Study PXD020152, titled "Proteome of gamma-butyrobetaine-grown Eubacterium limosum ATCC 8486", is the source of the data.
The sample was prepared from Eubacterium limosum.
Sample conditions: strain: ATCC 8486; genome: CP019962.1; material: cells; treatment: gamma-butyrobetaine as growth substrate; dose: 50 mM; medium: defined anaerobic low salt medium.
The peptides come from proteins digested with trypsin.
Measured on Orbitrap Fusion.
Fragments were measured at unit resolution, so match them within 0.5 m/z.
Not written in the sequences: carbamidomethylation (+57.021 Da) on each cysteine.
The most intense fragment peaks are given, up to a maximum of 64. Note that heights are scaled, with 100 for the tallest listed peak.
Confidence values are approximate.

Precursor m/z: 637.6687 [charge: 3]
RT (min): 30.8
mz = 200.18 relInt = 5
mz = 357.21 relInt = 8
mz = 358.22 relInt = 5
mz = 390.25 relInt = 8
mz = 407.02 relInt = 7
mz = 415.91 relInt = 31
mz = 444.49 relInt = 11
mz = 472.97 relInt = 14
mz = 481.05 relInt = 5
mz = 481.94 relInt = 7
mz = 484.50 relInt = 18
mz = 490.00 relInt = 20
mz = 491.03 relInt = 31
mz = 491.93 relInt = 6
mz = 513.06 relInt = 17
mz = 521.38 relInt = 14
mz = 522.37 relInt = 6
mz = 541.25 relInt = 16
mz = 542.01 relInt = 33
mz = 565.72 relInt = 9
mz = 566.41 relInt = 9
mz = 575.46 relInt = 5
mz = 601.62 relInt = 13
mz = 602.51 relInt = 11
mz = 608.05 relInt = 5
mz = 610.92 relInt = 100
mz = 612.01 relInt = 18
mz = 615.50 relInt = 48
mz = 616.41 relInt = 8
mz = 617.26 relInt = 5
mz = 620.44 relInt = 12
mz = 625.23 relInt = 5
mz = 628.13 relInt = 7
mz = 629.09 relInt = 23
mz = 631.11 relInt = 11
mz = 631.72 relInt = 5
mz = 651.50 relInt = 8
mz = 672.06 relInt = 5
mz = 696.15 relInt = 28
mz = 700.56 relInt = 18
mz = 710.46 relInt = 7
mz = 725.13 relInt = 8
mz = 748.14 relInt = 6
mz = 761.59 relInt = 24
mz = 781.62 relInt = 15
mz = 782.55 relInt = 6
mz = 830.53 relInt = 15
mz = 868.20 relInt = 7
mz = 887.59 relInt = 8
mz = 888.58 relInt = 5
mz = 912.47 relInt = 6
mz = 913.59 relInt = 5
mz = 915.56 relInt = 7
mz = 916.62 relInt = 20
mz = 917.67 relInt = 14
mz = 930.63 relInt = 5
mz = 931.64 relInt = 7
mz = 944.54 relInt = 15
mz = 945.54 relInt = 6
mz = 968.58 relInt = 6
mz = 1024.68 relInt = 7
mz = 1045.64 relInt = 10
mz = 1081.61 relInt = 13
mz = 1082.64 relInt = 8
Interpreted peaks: 390.25 y3 +NTR, 521.38 y4 +M, 620.44 y5 +V, 830.53 y7 +PI, 415.91 y7(2+), 887.59 y8 +G, 444.49 y8(2+), 944.54 y9 +G, 472.97 y9(2+), 565.72 y10(2+) +W, 601.62 y11(2+) +A, 710.46 b6, 781.62 b7 +A, 484.50 b8(2+) +W, 1024.68 b9 +G, 513.06 b9(2+), 1081.61 b10 +G, 541.25 b10(2+), 696.15 b13(2+) +PIV, 761.59 b14(2+) +M, 357.21 a3, 522.37 y4 13C, 782.55 b7 13C, 888.58 y8 13C, 945.54 y9 13C, 1082.64 b10 13C
Possible identities:
1. RLDEPVAWGGPIVMNTR [confident, 99%]
Calculated mass: 1909.9833 Da
Bond coverage: 8 of 16
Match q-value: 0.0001
Observed mass: 1909.984 Da